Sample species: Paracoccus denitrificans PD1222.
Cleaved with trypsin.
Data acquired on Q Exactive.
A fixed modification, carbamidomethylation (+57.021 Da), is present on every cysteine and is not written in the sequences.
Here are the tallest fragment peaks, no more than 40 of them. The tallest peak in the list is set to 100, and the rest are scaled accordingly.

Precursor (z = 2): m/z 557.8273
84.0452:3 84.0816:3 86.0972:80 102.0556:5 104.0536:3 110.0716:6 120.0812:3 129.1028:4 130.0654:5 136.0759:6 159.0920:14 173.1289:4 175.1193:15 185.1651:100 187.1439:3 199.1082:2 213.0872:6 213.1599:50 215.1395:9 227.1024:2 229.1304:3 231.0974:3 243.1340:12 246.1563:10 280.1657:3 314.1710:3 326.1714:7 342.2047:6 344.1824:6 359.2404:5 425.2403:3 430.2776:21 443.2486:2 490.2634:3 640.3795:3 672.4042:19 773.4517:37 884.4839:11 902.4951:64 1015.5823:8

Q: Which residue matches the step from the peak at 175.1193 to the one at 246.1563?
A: A gap of 71.0370 fits alanine (A), residue mass 71.0371.

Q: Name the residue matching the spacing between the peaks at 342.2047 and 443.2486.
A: The observed gap, 101.0439, agrees with the residue mass of threonine (T), 101.0477.

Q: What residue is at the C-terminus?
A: Residue: arginine (R).

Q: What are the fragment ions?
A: y_1 at 175.1193; y_2 at 246.1563; y_3 at 359.2404; y_4 at 430.2776; y_5^2 at 280.1657; y_6 at 672.4042; y_7 at 773.4517; y_8 at 902.4951; y_9 at 1015.5823; b_2 at 213.1599; b_3 at 342.2047; b_4 at 443.2486; y_2-17 at 229.1304; y_8-18 at 884.4839; b_4-18 at 425.2403; a_2 at 185.1651; TL-28 internal at 187.1439; ET-18 internal at 213.0872; TL internal at 215.1395; ET internal at 231.0974; LE internal at 243.1340; LEA internal at 314.1710; LET-18 internal at 326.1714; LET internal at 344.1824; imm(E-18) at 84.0452; imm(L/I) at 86.0972; imm(E) at 102.0556

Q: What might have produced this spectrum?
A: VLETLEAIAR (0.99)

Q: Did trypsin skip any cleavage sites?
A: Zero missed sites.